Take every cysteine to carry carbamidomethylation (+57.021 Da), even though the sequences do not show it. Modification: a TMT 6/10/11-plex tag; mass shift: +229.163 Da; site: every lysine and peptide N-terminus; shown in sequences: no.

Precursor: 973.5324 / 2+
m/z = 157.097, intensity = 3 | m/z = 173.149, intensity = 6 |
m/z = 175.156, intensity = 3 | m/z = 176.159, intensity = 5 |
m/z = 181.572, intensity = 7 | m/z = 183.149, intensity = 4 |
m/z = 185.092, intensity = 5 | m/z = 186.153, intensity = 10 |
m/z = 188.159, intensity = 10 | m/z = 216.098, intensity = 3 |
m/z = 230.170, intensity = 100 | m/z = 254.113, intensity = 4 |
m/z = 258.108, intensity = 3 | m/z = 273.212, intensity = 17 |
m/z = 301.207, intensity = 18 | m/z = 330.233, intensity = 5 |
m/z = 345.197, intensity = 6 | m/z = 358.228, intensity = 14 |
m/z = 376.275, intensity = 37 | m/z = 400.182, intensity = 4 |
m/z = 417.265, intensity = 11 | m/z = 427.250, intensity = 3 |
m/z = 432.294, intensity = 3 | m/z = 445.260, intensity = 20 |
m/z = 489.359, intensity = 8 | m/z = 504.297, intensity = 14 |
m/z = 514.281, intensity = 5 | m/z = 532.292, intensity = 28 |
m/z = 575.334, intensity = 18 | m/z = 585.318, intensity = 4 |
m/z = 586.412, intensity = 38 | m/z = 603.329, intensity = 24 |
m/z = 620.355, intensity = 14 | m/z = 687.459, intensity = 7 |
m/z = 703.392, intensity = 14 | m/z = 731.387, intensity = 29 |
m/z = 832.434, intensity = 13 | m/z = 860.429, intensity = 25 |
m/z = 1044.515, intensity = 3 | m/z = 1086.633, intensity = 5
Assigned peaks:
internal-PS-CO: 157.097
internal-PS: 185.092
internal-SQ: 216.098
intact tag: 230.170
internal-QE: 258.108
a1: 273.212
b1: 301.207
a2: 330.233
b2: 358.228
y1: 376.275
internal-PSSQ: 400.182
a3: 417.265
b3-H2O: 427.250
b3: 445.260
y2: 489.359
a4: 504.297
b4-H2O: 514.281
b4: 532.292
a5: 575.334
b5-H2O: 585.318
y3: 586.412
b5: 603.329
y4: 687.459
a6: 703.392
b6: 731.387
a7: 832.434
b7: 860.429
b9: 1044.515
y8: 1086.633
What it could be: {"AGSSAQEPSSQTPLK": "very strong"}
Modifications: only the fixed ones; Molecular formula: C77[13C]8H142N20[15N]2O29; Monoisotopic mass: 1945.0522 Da; Precursor error: -1.0 ppm; Explained intensity: 87%; Bond coverage: 12 of 14; Protein's organism: Mus musculus; Residues the ladder does not order: P8-S9, S10-Q11

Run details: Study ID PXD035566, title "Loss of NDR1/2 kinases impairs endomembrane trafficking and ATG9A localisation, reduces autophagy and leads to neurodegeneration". The biological material was derived from Mus musculus. Sample conditions: strain: C57BL/6J background; material: hippocampus; time: postnatal day 20; extract: total proteome (phospho-enrichment flow-through), high-pH reversed-phase fraction; tmt mix: 5 control and 5 Ndr1/2 double knockout hippocampi; fraction: high-pH fraction 4. The protease here was trypsin. MS2 spectra: HCD, acquired on Orbitrap Eclipse.